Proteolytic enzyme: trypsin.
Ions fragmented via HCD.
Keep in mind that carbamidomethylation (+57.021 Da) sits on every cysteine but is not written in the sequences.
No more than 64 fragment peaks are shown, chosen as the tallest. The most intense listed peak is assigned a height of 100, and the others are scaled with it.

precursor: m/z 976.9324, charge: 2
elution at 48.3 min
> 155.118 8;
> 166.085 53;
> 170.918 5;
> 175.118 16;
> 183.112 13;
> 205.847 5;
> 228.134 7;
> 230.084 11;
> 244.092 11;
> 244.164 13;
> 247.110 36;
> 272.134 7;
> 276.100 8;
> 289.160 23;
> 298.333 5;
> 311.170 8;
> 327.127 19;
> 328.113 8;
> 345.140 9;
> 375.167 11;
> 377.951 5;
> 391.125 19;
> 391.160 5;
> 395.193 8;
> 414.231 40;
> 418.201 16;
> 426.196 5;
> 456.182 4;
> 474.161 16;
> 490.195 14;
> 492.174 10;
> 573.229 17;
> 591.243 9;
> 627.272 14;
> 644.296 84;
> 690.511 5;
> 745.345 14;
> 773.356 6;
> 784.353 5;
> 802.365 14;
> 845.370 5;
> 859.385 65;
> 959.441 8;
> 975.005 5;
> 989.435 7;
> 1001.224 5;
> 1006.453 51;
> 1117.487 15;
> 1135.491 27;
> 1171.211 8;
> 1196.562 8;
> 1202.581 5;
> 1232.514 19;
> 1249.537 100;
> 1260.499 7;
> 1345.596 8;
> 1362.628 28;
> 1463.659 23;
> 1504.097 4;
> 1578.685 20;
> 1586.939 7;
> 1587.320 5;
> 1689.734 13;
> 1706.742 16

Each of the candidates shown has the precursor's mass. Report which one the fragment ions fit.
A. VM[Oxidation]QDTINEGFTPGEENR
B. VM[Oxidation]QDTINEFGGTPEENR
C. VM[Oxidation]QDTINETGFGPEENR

Answer: B

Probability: 0.99
Fragment ions:
- 175.118: y1
- 183.112: b2-CH4SO
- 228.134: int IN
- 244.092: int QD
- 247.110: b2
- 272.134: y2-NH3
- 276.100: int M[Oxidation]Q
- 289.160: y2
- 311.170: b3-CH4SO
- 327.127: int QDT-H2O
- 345.140: int QDT
- 375.167: b3
- 391.125: int M[Oxidation]QD
- 391.160: int NEF
- 418.201: y3
- 426.196: b4-CH4SO
- 490.195: b4
- 492.174: int M[Oxidation]QDT
- 573.229: b5-H2O
- 591.243: b5
- 627.272: y5-NH3
- 644.296: y5
- 745.345: y6
- 784.353: y7-H2O
- 802.365: y7
- 845.370: y15-NH3^2
- 859.385: y8
- 989.435: y9-NH3
- 1006.453: y9
- 1117.487: y10-H2O
- 1135.491: y10
- 1232.514: y11-NH3
- 1249.537: y11
- 1345.596: y12-NH3
- 1362.628: y12
- 1463.659: y13
- 1578.685: y14
- 1689.734: y15-NH3
- 1706.742: y15